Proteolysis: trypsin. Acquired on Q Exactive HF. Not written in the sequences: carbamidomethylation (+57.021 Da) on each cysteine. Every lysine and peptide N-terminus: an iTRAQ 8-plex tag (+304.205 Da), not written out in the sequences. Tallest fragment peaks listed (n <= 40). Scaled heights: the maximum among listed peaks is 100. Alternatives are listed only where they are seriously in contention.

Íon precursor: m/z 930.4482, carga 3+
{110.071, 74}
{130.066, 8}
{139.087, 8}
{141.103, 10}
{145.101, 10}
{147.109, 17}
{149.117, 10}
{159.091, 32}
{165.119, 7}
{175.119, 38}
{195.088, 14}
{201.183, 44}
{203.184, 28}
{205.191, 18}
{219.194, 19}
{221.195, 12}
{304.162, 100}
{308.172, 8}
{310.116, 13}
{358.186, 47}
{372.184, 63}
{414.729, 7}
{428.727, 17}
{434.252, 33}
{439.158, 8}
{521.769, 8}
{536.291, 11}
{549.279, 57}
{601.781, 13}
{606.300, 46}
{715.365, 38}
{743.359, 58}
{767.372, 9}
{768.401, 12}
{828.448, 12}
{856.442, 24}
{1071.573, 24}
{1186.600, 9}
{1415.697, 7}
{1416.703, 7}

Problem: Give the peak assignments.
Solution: {"175.119": "y1", "304.162": "y2", "1071.573": "y6", "536.291": "y6 2+", "1186.600": "y7", "1415.697": "y9", "434.252": "b1", "549.279": "b2", "606.300": "b3", "743.359": "b4", "372.184": "b4 2+", "856.442": "b5", "428.727": "b5 2+", "521.769": "b6 2+", "601.781": "b7 2+", "715.365": "a4", "828.448": "a5", "195.088": "int GH", "308.172": "int GHL", "310.116": "int DGH", "110.071": "immonium H", "159.091": "immonium W", "1416.703": "y9 iso1"}

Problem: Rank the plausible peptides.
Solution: EDGHLWCATTQDYGKDER
Confidence in the match: 99%
Lower-ranked matches: none found